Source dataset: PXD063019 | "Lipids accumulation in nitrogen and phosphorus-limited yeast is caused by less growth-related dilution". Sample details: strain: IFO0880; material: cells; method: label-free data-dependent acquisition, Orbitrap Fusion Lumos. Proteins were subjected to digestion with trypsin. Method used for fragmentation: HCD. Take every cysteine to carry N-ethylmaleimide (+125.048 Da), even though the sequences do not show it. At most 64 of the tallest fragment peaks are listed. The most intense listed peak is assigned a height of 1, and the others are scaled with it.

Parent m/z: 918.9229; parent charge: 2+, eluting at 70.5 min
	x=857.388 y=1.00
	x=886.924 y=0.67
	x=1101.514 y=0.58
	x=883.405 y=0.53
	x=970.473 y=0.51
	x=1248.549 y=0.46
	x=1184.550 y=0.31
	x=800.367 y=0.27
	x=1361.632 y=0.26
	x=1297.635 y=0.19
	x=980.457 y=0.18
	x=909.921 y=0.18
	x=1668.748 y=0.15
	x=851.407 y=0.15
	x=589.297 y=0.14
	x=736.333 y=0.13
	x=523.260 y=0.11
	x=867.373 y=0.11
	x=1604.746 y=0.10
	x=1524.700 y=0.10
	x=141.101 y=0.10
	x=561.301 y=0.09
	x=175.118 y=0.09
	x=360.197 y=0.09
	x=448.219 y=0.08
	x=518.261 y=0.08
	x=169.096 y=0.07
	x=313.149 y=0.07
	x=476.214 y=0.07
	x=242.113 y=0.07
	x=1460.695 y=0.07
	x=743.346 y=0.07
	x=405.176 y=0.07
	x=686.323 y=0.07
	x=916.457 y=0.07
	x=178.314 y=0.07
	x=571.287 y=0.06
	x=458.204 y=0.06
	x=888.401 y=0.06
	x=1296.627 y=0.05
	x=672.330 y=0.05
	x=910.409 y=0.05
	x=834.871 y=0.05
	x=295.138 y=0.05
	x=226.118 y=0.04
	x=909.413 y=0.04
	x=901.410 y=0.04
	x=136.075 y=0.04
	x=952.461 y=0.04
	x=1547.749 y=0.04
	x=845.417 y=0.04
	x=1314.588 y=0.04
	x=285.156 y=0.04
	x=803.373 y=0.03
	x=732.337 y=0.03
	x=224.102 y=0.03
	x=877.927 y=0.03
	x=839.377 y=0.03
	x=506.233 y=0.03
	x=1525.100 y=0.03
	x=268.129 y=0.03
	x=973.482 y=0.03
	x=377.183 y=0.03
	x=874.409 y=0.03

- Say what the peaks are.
  y1 +R (175.118); y3 +GQ (360.197); y4 +Y (523.260); y5 +Y (686.323); y6 +G (743.346); y7 +G (800.367); y8 +G (857.388); y9 +L (970.473); y10 +M (1101.514); y11 +M[Oxidation] (1248.549); y12 +L (1361.632); y13 +Y (1524.700); y15 +GS (1668.748); y15(2+) (834.871); y16(2+) +P (883.405); b2 +AP (169.096); b3 +G (226.118); b4 +S (313.149); b5 +Y (476.214); b6 +L (589.297); b7 +M[Oxidation] (736.333); b8 +M (867.373); b9 +L (980.457); b13 (1314.588); y4-NH3 (506.233); y11-CH4SO (1184.550); y12-CH4SO (1297.635); y13-CH4SO (1460.695); y15-CH4SO (1604.746); y16-CH4SO(2+) (851.407); b4-H2O (295.138); b5-H2O (458.204); b6-H2O (571.287); b7-CH4SO (672.330); b8-CH4SO (803.373); b9-CH4SO (916.457); b10-CH4SO (973.482); a2 (141.101); a4 (285.156); a5 (448.219); a6 (561.301); a8 (839.377); a9 (952.461); parent-CH4SO(2+) (886.924); parent-H2O(2+) (909.921); parent-NH3(2+) (910.409); internal-PGS-H2O (224.102); internal-PGS (242.113); internal-PGSY (405.176); internal-PGSYL (518.261); imm(Y) (136.075)

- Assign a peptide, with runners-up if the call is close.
  APGSYLM[Oxidation]MLGGGYYGQR (confident)